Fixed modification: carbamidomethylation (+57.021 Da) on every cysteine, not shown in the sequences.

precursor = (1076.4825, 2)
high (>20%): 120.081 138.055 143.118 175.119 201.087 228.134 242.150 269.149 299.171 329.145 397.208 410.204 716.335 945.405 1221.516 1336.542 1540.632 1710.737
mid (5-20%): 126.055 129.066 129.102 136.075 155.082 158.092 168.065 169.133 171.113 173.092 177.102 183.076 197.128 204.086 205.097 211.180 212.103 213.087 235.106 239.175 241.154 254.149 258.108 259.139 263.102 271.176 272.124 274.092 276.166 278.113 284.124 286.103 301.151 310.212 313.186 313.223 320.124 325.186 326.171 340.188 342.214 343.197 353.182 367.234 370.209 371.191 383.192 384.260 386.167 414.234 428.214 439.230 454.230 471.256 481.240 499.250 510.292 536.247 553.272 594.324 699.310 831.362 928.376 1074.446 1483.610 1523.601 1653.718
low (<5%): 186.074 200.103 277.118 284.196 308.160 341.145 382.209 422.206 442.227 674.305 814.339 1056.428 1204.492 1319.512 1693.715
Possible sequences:
#1 AEAGLGIGFDFENDYNYTR (99%)
Modified residues: none; Theoretical neutral mass: 2150.9545 Da; Error: -1.9 ppm; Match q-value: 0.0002; From protein: Outer membrane protein beta-barrel domain-containing protein (TDE_2508, Q73JV3); Taxon: Treponema denticola; Order taken from the database: A1-E2
Peaks accounted for: 120.08 imm(F) | 129.07 internal AG | 136.08 imm(Y) | 143.12 internal GL-CO | 158.09 y1-NH3 | 171.11 internal GL | 173.09 a2 | 175.12 y1 | 177.10 internal GF-CO | 183.08 b2-H2O | 201.09 b2 | 205.10 internal GF | 228.13 internal GLG | 235.11 internal FD-CO | 242.15 internal AGL | 258.11 internal EAG | 259.14 y2-NH3 | 263.10 internal FD | 272.12 b3 | 276.17 y2 | 277.12 internal FE | 278.11 internal YN | 284.20 internal LGI | 299.17 internal AGLG | 301.15 a4 | 320.12 internal GFD | 329.15 b4 | 371.19 internal EAGL | 414.23 a5 | 422.21 y3-NH3 | 439.23 y3 | 442.23 b5 | 471.26 a6 | 481.24 b6-H2O | 499.25 b6 | 536.25 y4-NH3 | 553.27 y4 | 594.32 b7-H2O | 699.31 y5-NH3 | 716.34 y5 | 814.34 y6-NH3 | 831.36 y6 | 928.38 y7-NH3 | 945.41 y7 | 1056.43 y8-H2O | 1074.45 y8 | 1204.49 y9-NH3 | 1221.52 y9 | 1319.51 y10-NH3 | 1336.54 y10 | 1483.61 y11 | 1523.60 y12-NH3 | 1540.63 y12 | 1653.72 y13 | 1693.72 y14-NH3 | 1710.74 y14

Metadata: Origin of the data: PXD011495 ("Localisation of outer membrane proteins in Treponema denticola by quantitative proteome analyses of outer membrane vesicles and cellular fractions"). Organism(s): Treponema denticola ATCC 35405. Sample details: strain: ATCC 35405. Proteins were proteolysed with trypsin. MS used: Q Exactive.